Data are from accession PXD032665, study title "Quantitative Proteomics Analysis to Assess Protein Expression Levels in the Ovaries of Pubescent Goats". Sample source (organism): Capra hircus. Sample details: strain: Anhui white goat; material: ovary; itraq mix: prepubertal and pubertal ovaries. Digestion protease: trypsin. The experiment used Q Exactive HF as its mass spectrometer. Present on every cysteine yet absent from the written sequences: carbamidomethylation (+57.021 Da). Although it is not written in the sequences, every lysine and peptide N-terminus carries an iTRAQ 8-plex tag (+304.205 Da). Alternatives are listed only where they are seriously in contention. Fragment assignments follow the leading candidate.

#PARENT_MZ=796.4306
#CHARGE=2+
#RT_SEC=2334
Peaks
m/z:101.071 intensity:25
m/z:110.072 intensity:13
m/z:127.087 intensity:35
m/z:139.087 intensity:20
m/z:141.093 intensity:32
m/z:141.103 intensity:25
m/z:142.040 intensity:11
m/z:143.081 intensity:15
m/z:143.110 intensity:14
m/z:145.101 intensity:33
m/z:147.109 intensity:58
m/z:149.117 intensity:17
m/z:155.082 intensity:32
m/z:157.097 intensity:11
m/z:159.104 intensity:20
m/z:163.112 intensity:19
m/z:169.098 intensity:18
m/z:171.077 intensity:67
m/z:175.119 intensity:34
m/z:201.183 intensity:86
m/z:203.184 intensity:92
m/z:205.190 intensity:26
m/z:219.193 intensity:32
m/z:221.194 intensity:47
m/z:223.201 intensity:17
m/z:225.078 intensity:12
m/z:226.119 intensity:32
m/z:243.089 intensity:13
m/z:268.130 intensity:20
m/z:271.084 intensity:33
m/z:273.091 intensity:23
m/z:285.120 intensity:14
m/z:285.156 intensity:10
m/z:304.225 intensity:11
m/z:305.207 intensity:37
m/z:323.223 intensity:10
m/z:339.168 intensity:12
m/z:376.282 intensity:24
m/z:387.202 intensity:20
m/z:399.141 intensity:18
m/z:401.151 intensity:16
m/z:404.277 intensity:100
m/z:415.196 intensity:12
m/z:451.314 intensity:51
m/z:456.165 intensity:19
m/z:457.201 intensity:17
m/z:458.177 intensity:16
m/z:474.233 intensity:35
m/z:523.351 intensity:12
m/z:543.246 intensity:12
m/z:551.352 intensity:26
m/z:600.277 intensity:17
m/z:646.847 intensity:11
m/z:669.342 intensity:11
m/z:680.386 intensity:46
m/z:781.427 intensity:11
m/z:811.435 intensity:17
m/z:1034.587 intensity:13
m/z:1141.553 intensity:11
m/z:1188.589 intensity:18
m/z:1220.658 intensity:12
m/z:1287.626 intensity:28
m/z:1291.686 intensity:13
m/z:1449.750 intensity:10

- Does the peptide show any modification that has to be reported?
  Negative.

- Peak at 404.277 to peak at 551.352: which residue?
  Subtraction gives 147.075, which matches the residue mass of phenylalanine (F) (147.068).

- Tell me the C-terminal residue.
  Lysine (K)

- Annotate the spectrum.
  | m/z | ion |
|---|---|
| 451.314 | y1 |
| 781.427 | y4 |
| 1188.589 | y7 |
| 404.277 | b1 |
| 551.352 | b2 |
| 680.386 | b3 |
| 811.435 | b4 |
| 1141.553 | b7 |
| 376.282 | a1 |
| 523.351 | a2 |
| 101.071 | Q immonium |

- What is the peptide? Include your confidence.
  * VFEMSQDK (very likely)

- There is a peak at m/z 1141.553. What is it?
  m/z 1141.553, ion b7, the first 7 residues (VFEMSQD), charge 1+.

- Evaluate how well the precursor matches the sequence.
  The theoretical m/z is 796.4341, which gives an error of -4.4 ppm.